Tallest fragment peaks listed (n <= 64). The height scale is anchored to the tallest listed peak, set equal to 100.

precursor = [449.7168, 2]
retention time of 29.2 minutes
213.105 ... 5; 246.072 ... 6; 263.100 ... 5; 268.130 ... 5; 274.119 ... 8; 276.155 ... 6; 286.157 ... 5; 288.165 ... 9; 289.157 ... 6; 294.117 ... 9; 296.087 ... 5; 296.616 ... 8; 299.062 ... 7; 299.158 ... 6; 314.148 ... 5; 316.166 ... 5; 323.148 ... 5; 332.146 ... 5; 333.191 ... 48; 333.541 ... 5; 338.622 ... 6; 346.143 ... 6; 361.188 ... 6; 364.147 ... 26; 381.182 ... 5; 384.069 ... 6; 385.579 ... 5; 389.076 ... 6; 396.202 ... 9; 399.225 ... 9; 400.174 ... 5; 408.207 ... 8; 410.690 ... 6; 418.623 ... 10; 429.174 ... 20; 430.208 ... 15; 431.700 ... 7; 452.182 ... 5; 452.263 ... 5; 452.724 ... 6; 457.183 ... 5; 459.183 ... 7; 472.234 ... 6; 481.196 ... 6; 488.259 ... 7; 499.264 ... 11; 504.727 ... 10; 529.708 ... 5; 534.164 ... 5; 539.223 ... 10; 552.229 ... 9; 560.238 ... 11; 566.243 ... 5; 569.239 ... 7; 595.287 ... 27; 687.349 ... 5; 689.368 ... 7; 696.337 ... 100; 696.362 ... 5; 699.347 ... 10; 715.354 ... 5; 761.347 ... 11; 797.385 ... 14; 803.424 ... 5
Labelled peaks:
ion	m/z
y2 +WK	333.19
y4 +FD	595.29
y5 +T	696.34
y6 +T	797.39
b5	566.24
y2-NH3	316.17
y3-H2O	430.21
a3	276.16
internal TFD	364.15
Match: TTTFDWK - 0.95
Molecular formula: C42H59N9O13 | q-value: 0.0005 | Organism: Caulobacter vibrioides | Measured neutral mass: 897.419 Da | Order not shown by the fragments: F4-D5, W6-K7

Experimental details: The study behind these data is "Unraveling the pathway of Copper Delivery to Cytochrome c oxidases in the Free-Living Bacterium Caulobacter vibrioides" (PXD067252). Material from Caulobacter vibrioides NA1000 was analysed. The sample: strain: NA1000; material: whole cells. Proteolysis: trypsin. The spectra were recorded on timsTOF Pro.